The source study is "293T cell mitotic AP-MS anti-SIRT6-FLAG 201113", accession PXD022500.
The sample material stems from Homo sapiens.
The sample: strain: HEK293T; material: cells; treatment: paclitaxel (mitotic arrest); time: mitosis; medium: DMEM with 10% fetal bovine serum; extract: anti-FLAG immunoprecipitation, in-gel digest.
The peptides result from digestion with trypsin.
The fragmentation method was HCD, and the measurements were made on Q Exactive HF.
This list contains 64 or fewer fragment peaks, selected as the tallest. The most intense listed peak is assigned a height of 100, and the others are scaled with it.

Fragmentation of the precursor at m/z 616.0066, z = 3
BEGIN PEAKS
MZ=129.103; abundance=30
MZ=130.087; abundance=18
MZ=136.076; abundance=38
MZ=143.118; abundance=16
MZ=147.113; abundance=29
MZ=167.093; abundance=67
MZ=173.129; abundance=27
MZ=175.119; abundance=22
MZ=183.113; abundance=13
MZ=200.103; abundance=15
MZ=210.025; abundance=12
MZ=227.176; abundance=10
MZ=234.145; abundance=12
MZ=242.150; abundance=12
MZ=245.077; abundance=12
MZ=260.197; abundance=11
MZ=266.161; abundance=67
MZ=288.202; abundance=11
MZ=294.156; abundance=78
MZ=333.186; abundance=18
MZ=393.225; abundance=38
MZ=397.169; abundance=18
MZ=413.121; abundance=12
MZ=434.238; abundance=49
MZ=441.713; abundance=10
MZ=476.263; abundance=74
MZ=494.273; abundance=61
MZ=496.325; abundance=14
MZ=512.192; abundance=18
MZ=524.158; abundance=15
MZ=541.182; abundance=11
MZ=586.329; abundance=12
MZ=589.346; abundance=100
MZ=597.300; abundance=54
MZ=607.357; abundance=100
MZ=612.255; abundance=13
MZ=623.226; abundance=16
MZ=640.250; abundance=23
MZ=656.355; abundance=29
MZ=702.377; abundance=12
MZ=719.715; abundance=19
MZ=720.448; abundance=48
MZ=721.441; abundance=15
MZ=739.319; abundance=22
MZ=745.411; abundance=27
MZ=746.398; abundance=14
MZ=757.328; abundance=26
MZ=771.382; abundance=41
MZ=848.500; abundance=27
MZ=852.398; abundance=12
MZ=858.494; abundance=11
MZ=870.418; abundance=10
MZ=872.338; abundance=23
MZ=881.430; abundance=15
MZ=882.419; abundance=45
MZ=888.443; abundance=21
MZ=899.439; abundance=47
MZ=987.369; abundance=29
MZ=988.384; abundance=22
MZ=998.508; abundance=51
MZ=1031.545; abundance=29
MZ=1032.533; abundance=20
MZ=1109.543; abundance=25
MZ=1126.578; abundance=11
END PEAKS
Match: (cam)-HVVTLLQVQDC(cam)HVLK (confidence 55%) / H(cam)VVTLLQVQDC(cam)HVLK (confidence 15%)
These differ only in where the modification sits.
Annotation (best match):
mz,ion
129.103,y1-H2O
130.087,y1-NH3
147.113,y1
167.093,a1
227.176,int. LL
242.150,int. LQ
260.197,y2
266.161,a2
294.156,b2
393.225,b3
413.121,int. DC(cam)H
441.713,y7-NH3++
476.263,b4-H2O
494.273,b4
496.325,y4
512.192,int. DC(cam)HV
541.182,int. QDC(cam)H
589.346,b5-H2O
607.357,b5
656.355,y5
771.382,y6
848.500,b7
881.430,y7-H2O
882.419,y7-NH3
899.439,y7
998.508,y8
1109.543,y9-NH3